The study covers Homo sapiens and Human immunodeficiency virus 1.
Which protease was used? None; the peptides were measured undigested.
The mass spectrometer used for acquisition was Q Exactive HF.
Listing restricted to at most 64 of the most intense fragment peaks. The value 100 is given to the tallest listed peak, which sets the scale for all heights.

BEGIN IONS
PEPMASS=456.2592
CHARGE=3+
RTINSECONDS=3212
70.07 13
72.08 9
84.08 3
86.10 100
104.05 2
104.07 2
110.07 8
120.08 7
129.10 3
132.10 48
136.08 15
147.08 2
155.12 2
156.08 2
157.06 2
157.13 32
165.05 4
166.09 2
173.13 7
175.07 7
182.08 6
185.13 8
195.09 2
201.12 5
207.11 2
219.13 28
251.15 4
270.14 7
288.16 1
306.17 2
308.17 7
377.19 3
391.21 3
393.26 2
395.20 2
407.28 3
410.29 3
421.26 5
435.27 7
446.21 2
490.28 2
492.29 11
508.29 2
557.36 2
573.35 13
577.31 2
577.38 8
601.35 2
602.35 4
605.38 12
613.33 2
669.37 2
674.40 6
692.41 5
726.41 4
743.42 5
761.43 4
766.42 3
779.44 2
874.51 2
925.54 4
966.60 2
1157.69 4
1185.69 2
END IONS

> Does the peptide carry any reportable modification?
Nope.

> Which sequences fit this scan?
YARPLPARLFY
Match probability: 0.99

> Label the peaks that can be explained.
y1 182.08 | y5 669.37 | y6 766.42 | y10(2+) 602.35 | b3 391.21 | b5 601.35 | b8 925.54 | b10 1185.69 | a2 207.11 | a5 573.35 | a10 1157.69 | P immonium 70.07 | L/I immonium 86.10 | F immonium 120.08 | Y immonium 136.08
Probable second peptide in the scan: AIIHGLSSL, charge 2, m/z 455.77; its peaks: y1 132.10 | b2 185.13 | y2 219.13 | y3 306.17 | b4 435.27 | b5 492.29 | b6 605.38 | y6 613.33 | b7 692.41 | y7 726.41 | b8 779.44